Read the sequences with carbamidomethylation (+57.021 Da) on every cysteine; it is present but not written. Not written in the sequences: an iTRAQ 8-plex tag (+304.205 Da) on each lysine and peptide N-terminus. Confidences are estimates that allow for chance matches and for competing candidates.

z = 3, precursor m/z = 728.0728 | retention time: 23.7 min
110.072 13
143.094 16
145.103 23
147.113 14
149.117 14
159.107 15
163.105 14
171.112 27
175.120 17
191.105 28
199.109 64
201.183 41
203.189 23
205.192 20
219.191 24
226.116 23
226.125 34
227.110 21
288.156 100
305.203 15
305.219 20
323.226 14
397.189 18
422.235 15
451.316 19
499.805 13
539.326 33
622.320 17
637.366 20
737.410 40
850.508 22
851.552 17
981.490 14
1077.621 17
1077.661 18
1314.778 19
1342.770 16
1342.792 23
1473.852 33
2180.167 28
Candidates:
1. GGKPEPPAMPQPVPTA (90%)
Chemical formula: C84[13C]14H160N24[15N]2O27S; Theoretical neutral mass: 2181.2077 Da; Backbone bonds with an ion: 6 of 15; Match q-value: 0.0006; From protein: Small ribosomal subunit protein uS3 (RPS3, A0ABI7ZXA7); Organism: Felis catus
Identified fragments:
110.072 13 unknown
143.094 16 unknown
145.103 23 unknown
147.113 14 unknown
149.117 14 unknown
159.107 15 unknown
163.105 14 unknown
171.112 27 unknown
175.120 17 unknown
191.105 28 y2
199.109 64 unknown
201.183 41 unknown
203.189 23 unknown
205.192 20 unknown
219.191 24 unknown
226.116 23 unknown
226.125 34 unknown
227.110 21 unknown
288.156 100 y3
305.203 15 unknown
305.219 20 unknown
323.226 14 unknown
397.189 18 internal-PPAM
422.235 15 unknown
451.316 19 unknown
499.805 13 unknown
539.326 33 b5++
622.320 17 unknown
637.366 20 unknown
737.410 40 b9++
850.508 22 unknown
851.552 17 b3
981.490 14 unknown
1077.621 17 unknown
1077.661 18 b5
1314.778 19 unknown
1342.770 16 unknown
1342.792 23 b8
1473.852 33 b9
2180.167 28 unknown

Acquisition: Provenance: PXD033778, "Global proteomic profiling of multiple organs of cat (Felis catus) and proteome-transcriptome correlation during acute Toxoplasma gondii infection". The sample was prepared from Felis catus. The sample: time: 7 days post-infection. The digestion used trypsin. The data come from TripleTOF 5600.